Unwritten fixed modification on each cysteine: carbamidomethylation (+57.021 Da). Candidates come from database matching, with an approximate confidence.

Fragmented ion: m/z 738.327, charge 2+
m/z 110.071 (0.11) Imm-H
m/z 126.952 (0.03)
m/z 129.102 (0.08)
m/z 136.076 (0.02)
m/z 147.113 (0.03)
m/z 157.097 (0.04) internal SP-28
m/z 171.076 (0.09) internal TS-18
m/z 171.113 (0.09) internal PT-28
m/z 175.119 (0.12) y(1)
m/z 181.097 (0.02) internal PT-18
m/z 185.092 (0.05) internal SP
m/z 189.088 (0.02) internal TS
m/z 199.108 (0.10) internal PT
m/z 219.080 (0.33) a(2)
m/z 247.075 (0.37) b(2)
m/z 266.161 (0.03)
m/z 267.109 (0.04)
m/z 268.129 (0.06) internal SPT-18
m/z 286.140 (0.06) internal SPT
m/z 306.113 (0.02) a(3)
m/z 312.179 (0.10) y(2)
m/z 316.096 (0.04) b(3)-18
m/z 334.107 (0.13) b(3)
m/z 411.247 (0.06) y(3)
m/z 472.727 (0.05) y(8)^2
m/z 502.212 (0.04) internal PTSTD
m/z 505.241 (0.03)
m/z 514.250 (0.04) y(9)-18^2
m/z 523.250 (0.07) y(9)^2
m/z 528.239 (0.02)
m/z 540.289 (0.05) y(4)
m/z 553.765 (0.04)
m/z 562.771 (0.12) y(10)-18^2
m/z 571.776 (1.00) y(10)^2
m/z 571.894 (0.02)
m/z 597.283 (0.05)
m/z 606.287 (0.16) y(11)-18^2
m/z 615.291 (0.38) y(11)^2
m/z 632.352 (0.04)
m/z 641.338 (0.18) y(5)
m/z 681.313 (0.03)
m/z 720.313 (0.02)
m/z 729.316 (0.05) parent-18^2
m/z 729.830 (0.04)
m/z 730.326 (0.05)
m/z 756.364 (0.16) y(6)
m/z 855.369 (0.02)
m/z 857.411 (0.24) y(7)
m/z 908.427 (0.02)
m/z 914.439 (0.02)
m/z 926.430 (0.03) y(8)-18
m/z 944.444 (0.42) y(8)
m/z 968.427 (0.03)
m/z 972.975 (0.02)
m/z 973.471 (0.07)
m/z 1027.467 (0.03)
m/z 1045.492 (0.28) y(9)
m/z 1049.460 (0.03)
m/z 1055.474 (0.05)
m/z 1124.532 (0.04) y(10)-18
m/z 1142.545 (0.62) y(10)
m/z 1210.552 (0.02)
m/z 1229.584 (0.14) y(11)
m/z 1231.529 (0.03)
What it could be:
  DMSPTSTDTEVHR - 0.99
Chemical formula: C58H94N18O25S | Theoretical neutral mass: 1474.6358 Da | Intensity explained: 86% | Backbone bonds with an ion: 11 of 12 | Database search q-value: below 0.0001 | Order not fixed by the main ion series: D1-M2

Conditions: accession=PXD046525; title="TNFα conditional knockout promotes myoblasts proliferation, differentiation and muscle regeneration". The material is from Mus musculus. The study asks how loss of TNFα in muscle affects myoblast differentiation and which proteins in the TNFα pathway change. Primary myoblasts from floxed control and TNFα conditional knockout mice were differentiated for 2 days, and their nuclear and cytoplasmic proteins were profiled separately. Recorded for this sample: material: primary myoblasts; genotype: floxed control (Tnf flox); time: 2 days differentiation; extract: nuclear protein fraction. The proteins were cleaved with trypsin. Precursors were fragmented using HCD; instrument: Orbitrap Exploris 480.